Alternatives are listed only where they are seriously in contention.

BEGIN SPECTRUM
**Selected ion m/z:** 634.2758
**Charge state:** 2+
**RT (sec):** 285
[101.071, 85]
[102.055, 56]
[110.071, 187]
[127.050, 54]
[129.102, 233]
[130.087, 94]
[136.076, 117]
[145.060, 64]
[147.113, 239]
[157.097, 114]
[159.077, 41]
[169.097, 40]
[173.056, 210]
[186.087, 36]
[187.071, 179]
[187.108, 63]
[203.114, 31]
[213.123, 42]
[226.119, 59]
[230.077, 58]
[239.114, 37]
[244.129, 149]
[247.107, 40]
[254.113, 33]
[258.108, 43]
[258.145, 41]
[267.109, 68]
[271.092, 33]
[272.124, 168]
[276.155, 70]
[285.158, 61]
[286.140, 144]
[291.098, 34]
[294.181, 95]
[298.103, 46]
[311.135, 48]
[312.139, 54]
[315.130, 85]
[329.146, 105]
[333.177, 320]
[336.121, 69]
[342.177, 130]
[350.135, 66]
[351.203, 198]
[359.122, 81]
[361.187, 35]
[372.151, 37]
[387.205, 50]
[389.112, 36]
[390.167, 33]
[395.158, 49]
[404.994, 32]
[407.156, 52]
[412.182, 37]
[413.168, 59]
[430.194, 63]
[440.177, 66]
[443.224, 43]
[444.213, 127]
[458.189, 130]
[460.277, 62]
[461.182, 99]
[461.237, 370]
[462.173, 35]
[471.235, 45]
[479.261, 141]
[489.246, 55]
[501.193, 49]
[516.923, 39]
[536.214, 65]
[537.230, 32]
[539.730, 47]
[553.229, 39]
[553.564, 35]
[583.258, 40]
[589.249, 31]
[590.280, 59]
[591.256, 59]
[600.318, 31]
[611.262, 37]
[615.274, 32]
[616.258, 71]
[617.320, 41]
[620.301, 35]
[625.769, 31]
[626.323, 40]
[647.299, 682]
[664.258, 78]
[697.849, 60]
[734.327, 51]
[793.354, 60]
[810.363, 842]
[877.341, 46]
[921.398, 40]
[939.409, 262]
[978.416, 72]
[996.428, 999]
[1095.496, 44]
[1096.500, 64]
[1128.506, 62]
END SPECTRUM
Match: GDVGEYGEQGEK - 99%
Modified residues: none; Backbone bonds with an ion: 10 of 11; Neutral mass: 1266.537 Da
Annotation: 101.071: Q immonium, 102.055: E immonium, 129.102: y1-H2O, 130.087: y1-NH3, 136.076: Y immonium, 145.060: a2, 147.113: y1, 157.097: internal VG, 159.077: internal GE-CO, 173.056: b2, 186.087: internal QG, 187.071: internal GE, 244.129: a3, 254.113: b3-H2O, 258.108: internal EQ, 258.145: y2-H2O, 272.124: b3, 276.155: y2, 286.140: internal VGE, 311.135: b4-H2O, 315.130: internal GEQ, 329.146: b4, 333.177: y3, 350.135: internal GEY, 372.151: internal GEQG, 407.156: internal GEYG, 430.194: a5, 440.177: b5-H2O, 443.224: y4-H2O, 444.213: y4-NH3, 458.189: b5, 461.237: y4, 590.280: y5, 647.299: y6, 810.363: y7, 921.398: y8-H2O, 939.409: y8, 978.416: y9-H2O, 996.428: y9, 1095.496: y10

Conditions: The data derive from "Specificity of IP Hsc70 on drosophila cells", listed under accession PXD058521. Organism(s): Drosophila melanogaster. Conditions of this sample: material: cells. Enzyme used for proteolysis: trypsin. Measured on Q Exactive HF (HCD).